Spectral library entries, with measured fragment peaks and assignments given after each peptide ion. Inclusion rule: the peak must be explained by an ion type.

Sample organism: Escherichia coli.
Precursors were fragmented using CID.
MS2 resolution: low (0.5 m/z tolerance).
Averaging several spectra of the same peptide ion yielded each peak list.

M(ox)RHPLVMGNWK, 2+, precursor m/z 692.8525
333.30,23 y2
504.20,59 y4
635.40,85 y5
636.30,34 y5 13C
651.40,48 b5
734.40,35 y6
735.40,15 y6 13C
750.40,100 b6
751.40,17 b6 13C
881.40,38 b7
882.40,16 b7 13C
944.50,69 y8
945.50,31 y8 13C
1052.40,43 b9
1053.40,28 b9 13C
1081.50,32 y9
How sure: very likely

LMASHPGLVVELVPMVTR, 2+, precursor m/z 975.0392
512.40,6 a5
540.30,18 b5
586.40,6 y5-NH3
603.40,40 y5
604.40,13 y5 13C
702.30,9 y6
765.20,12 y14-H2O^2
779.30,6 a8
807.50,12 b8
815.60,15 y7
817.50,8 y15^2
906.50,15 b9
907.60,7 b9 13C
944.50,14 y8
945.60,6 y8 13C
1043.50,20 y9
1044.70,11 y9 13C
1142.70,16 y10
1143.70,10 y10 13C
1247.50,8 b12
1312.70,8 y12
1346.80,30 b13
1347.70,18 b13 13C
1409.70,100 y13
1410.80,68 y13 13C
How sure: near certain